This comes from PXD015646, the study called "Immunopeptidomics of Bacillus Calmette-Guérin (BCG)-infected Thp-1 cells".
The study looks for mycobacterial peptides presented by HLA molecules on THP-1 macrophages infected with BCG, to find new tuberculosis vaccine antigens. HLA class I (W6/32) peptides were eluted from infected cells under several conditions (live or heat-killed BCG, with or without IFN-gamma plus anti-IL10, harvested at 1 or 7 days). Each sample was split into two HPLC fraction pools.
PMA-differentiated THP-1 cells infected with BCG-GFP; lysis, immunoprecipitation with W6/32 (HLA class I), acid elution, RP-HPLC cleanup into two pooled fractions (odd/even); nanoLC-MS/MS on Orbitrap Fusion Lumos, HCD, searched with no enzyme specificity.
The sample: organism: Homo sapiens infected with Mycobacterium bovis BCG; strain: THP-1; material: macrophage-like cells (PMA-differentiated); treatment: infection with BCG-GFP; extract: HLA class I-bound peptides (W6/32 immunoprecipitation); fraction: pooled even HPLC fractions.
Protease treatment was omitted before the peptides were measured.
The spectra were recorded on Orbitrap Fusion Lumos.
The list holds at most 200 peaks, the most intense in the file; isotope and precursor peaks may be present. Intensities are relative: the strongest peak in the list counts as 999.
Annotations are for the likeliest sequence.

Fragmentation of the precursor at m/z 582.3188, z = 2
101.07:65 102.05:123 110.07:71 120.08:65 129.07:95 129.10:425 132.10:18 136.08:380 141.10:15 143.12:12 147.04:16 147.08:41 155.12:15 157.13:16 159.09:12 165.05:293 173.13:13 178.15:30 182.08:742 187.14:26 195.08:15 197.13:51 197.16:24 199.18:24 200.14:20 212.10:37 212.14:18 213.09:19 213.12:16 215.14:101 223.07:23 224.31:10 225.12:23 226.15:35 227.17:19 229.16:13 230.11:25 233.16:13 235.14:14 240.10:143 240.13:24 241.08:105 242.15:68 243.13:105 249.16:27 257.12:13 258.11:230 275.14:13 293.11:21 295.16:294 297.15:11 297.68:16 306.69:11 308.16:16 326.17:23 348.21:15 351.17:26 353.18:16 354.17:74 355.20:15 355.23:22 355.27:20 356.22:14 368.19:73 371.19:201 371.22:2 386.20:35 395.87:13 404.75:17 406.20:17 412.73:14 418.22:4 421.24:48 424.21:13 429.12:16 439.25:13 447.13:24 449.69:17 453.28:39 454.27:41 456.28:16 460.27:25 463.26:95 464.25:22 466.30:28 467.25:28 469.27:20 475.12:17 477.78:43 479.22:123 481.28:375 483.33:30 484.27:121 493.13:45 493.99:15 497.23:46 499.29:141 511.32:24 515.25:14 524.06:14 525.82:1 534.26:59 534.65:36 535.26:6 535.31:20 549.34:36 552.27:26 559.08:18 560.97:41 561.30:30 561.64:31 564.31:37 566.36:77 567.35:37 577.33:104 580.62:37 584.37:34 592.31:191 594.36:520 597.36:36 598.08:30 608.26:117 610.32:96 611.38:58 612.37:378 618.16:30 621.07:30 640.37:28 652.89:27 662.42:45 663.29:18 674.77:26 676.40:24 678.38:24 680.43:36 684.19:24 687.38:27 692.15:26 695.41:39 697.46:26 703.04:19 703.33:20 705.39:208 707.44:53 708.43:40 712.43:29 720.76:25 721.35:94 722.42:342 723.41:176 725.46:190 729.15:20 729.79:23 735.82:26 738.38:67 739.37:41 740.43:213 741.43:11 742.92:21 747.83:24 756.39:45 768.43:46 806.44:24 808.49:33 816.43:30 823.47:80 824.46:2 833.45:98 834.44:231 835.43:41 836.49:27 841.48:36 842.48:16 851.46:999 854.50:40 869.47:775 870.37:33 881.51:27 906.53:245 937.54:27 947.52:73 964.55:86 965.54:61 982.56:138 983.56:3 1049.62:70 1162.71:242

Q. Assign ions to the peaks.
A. 101.07 -> immonium Q; 102.05 -> a1; 136.08 -> immonium Y; 182.08 -> y1; 199.18 -> int LL-CO; 215.14 -> int EL-CO; 225.12 -> int EL-H2O; 227.17 -> int LL; 230.11 -> a2; 240.10 -> b2-H2O; 241.08 -> b2-NH3; 242.15 -> int LQ; 243.13 -> int EL; 258.11 -> b2; 295.16 -> y2; 297.68 -> b5-H2O++; 306.69 -> b5++; 353.18 -> int LQE-H2O; 355.23 -> int LLQ; 355.27 -> int KLL; 368.19 -> b3-H2O; 371.19 -> int LQE; 386.20 -> b3; 406.20 -> y3-H2O; 424.21 -> y3; 481.28 -> b4-H2O; 483.33 -> int QKLL; 484.27 -> int LLQE; 499.29 -> b4; 534.26 -> y4-H2O; 535.26 -> y4-H2O 13C; 552.27 -> y4; 584.37 -> a5; 594.36 -> b5-H2O; 612.37 -> b5; 712.43 -> a6; 722.42 -> b6-H2O; 723.41 -> b6-NH3; 740.43 -> b6; 741.43 -> b6 13C; 841.48 -> a7; 842.48 -> a7 13C; 851.46 -> b7-H2O; 869.47 -> b7; 906.53 -> y7; 964.55 -> b8-H2O; 982.56 -> b8; 983.56 -> b8 13C

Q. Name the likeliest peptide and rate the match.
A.
1. EQKLLQELY [99%]

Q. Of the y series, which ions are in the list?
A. y1, y2, y3, y4 and y7.

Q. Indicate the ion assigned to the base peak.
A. The identity of the m/z 851.46 peak is b7-H2O: the first 7 residues (EQKLLQE), charge 1+ after loss of water.

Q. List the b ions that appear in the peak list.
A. b2, b3, b4, b5, b6, b7 and b8.